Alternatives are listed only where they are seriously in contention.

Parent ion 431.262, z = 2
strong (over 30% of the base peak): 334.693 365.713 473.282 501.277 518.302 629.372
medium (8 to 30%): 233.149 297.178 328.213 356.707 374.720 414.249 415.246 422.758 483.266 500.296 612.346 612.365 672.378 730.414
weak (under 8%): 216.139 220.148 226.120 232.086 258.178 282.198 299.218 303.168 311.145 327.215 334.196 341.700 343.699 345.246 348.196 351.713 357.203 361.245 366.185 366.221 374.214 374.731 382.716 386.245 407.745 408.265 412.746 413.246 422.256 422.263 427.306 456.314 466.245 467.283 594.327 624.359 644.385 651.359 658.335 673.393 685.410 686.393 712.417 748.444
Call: RGLSSKTL [0.98]
Monoisotopic mass: 860.5080 Da; Matched intensity: 48%; Bond coverage: 5 of 7; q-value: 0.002; Protein match: Sucrase-isomaltase, intestinal (Mgam, A0A571BF69); Organism: Mus musculus
Annotated peaks:
* 233.149 = y2
* 361.245 = y3
* 327.215 = b3
* 414.249 = b4
* 501.277 = b5
* 629.372 = b6
* 730.414 = b7
* 365.713 = b7 2+
* 483.266 = b5-H2O
* 612.346 = b6-NH3
* 712.417 = b7-H2O
* 356.707 = b7-H2O 2+
* 357.203 = b7-NH3 2+
* 299.218 = a3
* 473.282 = a5
* 422.256 = precursor-H2O 2+
* 303.168 = int SSK

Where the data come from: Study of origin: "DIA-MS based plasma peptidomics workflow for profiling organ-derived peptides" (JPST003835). Sample: Mus musculus. Recorded for this sample: material: plasma; extract: endogenous peptide extract. The spectra come from peptides that were not subjected to protease digestion. Acquisition was done on timsTOF HT.